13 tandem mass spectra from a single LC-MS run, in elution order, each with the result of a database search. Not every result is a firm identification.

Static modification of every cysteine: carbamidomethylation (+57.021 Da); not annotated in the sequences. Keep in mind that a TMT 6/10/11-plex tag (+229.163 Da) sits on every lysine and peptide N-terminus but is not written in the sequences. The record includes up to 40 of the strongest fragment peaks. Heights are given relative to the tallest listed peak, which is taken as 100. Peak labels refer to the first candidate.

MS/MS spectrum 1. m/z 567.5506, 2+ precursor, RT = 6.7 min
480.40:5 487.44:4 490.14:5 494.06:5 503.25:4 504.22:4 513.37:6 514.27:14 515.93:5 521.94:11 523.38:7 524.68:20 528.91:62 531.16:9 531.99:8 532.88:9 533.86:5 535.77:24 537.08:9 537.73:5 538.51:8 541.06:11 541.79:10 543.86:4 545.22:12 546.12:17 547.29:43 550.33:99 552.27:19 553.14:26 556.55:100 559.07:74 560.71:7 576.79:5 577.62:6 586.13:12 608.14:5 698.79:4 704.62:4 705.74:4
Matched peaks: no assignments
Proposed peptides: no confident match
Observed mass: 1133.087 Da

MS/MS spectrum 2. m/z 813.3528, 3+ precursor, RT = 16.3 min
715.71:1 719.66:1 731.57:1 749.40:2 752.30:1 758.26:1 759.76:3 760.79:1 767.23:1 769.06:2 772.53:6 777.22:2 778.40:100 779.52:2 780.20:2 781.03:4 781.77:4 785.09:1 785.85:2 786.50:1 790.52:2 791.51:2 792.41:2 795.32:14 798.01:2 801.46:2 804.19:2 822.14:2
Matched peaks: no assignments
Proposed peptides: no confident match
Observed mass: 2437.037 Da

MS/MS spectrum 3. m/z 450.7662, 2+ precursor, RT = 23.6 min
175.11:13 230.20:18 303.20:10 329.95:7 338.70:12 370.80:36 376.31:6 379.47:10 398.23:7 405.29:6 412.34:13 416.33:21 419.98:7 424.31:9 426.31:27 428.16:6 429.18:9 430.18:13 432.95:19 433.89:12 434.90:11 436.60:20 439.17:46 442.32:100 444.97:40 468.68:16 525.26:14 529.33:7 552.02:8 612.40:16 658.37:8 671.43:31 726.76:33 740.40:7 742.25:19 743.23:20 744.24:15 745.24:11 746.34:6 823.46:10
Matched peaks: no assignments
Proposed peptides: not identified
Observed mass: 899.518 Da

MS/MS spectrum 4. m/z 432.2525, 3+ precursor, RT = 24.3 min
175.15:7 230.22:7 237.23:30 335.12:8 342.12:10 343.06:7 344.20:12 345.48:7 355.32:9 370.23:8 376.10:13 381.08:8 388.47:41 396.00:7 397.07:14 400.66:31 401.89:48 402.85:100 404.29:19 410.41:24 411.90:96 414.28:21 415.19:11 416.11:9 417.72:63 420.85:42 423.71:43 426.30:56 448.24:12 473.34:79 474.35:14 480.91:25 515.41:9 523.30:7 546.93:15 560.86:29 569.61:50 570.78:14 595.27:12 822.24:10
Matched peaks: no assignments
Proposed peptides: unknown
Observed mass: 1293.736 Da

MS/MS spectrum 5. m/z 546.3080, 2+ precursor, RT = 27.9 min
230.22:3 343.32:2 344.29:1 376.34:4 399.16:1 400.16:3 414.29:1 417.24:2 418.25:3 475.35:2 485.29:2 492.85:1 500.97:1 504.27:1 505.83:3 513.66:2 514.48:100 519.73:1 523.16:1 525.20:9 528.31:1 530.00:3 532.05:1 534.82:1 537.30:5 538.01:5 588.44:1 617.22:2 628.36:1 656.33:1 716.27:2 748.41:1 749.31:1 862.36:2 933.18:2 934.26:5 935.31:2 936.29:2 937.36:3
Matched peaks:
m/z 418.25: y3-H2O
m/z 525.20: b3-H2O
m/z 537.30: parent-H2O++
Proposed peptides: {"LAEIM(ox)NR": "40%"}
Observed mass: 1090.601 Da

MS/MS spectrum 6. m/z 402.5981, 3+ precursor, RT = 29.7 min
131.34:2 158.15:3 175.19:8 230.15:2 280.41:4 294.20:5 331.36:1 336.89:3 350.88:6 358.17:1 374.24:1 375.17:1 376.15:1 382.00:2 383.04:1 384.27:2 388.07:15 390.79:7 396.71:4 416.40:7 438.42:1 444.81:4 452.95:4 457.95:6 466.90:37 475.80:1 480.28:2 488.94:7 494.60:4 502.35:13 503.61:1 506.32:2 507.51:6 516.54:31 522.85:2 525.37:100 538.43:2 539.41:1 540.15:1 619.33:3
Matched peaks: no assignments
Proposed peptides: not identified
Observed mass: 1204.772 Da

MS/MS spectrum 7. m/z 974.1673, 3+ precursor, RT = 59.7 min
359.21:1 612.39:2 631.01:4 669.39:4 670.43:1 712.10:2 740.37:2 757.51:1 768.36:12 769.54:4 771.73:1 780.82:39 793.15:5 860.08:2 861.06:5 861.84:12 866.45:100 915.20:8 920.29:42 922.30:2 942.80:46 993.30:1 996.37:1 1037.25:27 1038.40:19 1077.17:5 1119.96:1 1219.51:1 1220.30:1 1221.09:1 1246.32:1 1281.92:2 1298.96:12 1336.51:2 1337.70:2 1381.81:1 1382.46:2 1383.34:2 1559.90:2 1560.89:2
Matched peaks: no assignments
Proposed peptides: not identified
Observed mass: 2919.480 Da

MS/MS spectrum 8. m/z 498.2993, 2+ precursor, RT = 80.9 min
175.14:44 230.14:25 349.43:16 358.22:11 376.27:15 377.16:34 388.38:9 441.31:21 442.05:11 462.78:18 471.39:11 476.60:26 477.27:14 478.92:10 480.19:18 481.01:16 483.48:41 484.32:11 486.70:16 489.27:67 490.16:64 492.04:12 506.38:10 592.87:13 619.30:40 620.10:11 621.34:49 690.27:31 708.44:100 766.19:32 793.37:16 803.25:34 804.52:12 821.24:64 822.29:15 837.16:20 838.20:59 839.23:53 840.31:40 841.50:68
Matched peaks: no assignments
Proposed peptides: no reliable match
Observed mass: 994.584 Da

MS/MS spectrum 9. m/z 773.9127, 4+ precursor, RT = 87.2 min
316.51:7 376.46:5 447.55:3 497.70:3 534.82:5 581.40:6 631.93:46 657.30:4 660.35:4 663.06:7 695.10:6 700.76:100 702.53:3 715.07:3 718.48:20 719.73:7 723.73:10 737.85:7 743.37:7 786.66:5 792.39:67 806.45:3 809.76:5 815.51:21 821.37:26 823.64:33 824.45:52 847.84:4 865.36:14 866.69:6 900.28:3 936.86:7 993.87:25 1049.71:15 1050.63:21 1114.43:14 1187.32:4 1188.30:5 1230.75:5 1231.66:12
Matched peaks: no assignments
Proposed peptides: unidentified
Observed mass: 3091.622 Da

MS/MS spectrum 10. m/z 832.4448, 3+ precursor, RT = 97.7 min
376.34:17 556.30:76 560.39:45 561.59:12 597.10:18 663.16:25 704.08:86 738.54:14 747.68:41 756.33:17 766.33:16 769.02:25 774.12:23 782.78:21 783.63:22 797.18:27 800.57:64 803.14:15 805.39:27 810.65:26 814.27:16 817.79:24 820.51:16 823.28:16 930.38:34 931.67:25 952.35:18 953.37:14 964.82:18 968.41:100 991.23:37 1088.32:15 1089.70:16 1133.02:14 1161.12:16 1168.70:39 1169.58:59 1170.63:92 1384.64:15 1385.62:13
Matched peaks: no assignments
Proposed peptides: unknown
Observed mass: 2494.313 Da

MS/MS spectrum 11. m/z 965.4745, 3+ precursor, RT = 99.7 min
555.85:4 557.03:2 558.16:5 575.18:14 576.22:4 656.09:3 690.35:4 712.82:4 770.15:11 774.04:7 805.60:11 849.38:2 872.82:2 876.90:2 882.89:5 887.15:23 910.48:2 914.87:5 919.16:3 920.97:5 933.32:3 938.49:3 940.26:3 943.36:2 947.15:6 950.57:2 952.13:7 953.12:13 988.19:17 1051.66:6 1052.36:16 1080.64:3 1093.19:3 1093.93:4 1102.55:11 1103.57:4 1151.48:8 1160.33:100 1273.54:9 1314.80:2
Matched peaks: no assignments
Proposed peptides: no reliable match
Observed mass: 2893.402 Da

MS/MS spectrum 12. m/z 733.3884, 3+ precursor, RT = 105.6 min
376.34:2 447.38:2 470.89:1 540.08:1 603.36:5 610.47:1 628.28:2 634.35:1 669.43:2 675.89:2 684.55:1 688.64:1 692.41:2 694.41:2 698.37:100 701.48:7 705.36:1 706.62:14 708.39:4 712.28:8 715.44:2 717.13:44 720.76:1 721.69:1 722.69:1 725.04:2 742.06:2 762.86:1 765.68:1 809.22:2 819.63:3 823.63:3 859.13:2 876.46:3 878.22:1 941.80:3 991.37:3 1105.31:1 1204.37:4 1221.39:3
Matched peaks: no assignments
Proposed peptides: no confident match
Observed mass: 2197.143 Da

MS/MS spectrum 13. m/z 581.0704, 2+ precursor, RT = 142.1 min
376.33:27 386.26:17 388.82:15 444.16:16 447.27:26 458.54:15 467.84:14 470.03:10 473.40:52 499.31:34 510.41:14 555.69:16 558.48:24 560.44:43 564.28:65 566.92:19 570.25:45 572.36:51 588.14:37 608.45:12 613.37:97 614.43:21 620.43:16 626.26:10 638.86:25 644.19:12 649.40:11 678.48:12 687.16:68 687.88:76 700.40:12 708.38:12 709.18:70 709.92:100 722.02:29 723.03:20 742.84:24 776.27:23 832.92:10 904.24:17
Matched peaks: no assignments
Proposed peptides: unassigned
Observed mass: 1160.126 Da

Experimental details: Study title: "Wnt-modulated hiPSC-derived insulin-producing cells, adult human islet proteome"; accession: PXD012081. In terms of species, the sample is from Homo sapiens. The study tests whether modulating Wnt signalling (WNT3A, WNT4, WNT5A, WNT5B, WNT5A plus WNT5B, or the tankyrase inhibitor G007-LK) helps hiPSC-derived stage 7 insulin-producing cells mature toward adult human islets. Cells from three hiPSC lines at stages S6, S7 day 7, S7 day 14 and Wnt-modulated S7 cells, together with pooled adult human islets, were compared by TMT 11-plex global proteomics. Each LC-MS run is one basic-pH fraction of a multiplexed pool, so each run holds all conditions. Recorded for this sample: run type: fraction series; material: hiPSC-derived pancreatic endocrine cells and adult pancreatic islets (mixed in TMT pool); extract: basic pH reversed-phase peptide fraction. enzyme=trypsin. Fragmentation: CID; instrument: Orbitrap Fusion. Fragments were measured at unit resolution, so match them within 0.5 m/z.